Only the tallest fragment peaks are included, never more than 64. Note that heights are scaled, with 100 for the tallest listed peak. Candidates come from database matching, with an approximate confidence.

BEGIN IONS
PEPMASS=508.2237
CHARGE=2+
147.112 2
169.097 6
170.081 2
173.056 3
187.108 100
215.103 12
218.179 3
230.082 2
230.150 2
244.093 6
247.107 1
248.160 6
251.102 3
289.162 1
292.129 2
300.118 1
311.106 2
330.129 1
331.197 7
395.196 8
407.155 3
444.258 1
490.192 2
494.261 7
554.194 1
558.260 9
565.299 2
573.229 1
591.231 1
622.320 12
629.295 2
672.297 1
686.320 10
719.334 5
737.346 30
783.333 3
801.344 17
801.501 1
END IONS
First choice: DVDGAYM[+15.9949]TK - 99%
Modified residues: oxidation on M7
Elemental formula: C42H66N10O17S
Bond coverage: 7 of 8
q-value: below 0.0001
Identified fragments:
- 147.112: y1 +K
- 248.160: y2 +T
- 395.196: y3 +M[+15.9949]
- 558.260: y4 +Y
- 629.295: y5 +A
- 686.320: y6 +G
- 801.344: y7 +D
- 215.103: b2 +DV
- 330.129: b3 +D
- 230.150: y2-H2O
- 331.197: y3-CH4SO
- 494.261: y4-CH4SO
- 565.299: y5-CH4SO
- 622.320: y6-CH4SO
- 737.346: y7-CH4SO
- 783.333: y7-H2O
- 187.108: a2
- 173.056: internal DG
- 244.093: internal DGA
- 292.129: internal GAY
- 311.106: internal YM[+15.9949]
- 407.155: internal DGAY

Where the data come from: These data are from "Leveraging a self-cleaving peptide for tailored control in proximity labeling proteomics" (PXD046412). The analysed material came from Homo sapiens. Recorded for this sample: material: cells; extract: streptavidin pull-down of biotinylated proteins. Proteins were cut into peptides with trypsin. The peptides were measured on Q Exactive HF. Processing: isotope clusters collapsed and converted to charge 1; other peaks left as measured.